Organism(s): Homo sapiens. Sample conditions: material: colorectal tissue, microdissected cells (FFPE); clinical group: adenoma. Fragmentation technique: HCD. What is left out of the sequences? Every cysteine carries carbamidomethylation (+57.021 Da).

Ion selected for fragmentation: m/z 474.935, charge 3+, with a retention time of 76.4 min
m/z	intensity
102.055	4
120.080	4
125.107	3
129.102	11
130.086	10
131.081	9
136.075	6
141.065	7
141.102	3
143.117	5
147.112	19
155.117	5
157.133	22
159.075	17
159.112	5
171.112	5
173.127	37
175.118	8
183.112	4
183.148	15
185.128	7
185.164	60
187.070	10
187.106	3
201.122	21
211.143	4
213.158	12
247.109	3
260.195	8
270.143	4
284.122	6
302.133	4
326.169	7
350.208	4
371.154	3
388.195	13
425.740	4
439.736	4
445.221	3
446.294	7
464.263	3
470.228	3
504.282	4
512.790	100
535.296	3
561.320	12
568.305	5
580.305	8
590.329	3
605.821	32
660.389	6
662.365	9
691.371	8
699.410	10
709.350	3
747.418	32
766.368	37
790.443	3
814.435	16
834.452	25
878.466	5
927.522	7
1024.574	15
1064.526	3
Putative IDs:
1. VIGEPIDERGPIK (prob. 99%)
Modifications: none | Formula: C63H107N17O20 | Calculated monoisotopic mass: 1421.7878 Da | Explained intensity: 54% | Cleavages seen: 8 of 12 | Observed mass: 1421.783 Da | Residues whose order the peaks leave open: G3-E4, E8-P11
Fragment ions: y9^2 (512.790), a2 (185.164), y11^2 (605.821), y1 (147.112), int. GE-28 (159.075), y7 (814.435), y9 (1024.574), int. PI-28 (183.148), b2 (213.158), y1-18 (129.102), y6 (699.410), y1-17 (130.086), int. GE (187.070), y12^2 (662.365), y2 (260.195), y8 (927.522), int. PID (326.169), int. GEP (284.122), int. IG-28 (143.117), int. IG (171.112), y10-18^2 (568.305), y6^2 (350.208), int. PI (211.143), imm E (102.055), y9-17^2 (504.282), y8^2 (464.263)